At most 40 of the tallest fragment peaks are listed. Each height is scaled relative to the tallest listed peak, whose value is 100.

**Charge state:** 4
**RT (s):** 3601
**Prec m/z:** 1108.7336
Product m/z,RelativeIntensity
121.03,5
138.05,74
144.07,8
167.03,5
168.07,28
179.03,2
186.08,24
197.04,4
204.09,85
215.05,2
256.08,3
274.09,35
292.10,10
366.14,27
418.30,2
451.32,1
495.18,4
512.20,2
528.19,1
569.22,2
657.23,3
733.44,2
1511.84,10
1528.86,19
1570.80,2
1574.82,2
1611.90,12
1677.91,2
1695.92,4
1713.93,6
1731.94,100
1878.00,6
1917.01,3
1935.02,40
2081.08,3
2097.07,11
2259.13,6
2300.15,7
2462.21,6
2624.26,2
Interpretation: (tmtpro)-LSVEC(cam)ANK(tmtpro), glycosylated (about 2903 Da of glycan, composition uncertain)
Conf.: 90%
Explained peaks:
138.05 → oxonium HexNAc fragment
144.07 → oxonium HexNAc fragment
168.07 → oxonium HexNAc-2H2O
186.08 → oxonium HexNAc-H2O
204.09 → oxonium HexNAc
274.09 → oxonium NeuAc-H2O
292.10 → oxonium NeuAc
366.14 → oxonium HexHexNAc
418.30 → b1
451.32 → y1
512.20 → oxonium HexHexNAcFuc
528.19 → oxonium Hex2HexNAc
657.23 → oxonium HexHexNAcNeuAc
733.44 → b4
1528.86 → Y0
1731.94 → Y1
1878.00 → Y1+Fuc
1935.02 → Y2
2081.08 → Y2+Fuc
2097.07 → Y3
2259.13 → Y4

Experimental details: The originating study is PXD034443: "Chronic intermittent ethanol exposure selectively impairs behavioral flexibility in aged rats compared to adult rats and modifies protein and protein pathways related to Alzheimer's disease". Derived from Rattus norvegicus. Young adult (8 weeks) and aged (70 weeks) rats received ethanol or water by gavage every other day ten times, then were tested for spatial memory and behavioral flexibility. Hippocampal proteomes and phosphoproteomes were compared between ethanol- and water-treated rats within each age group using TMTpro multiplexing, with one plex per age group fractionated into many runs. Experimental condition: material: hippocampus; time: aged (70 weeks old at start); tmt mix: ethanol gavage and water gavage rats; fraction: 22. Cleavage enzyme: trypsin. MS instrument: Q Exactive HF.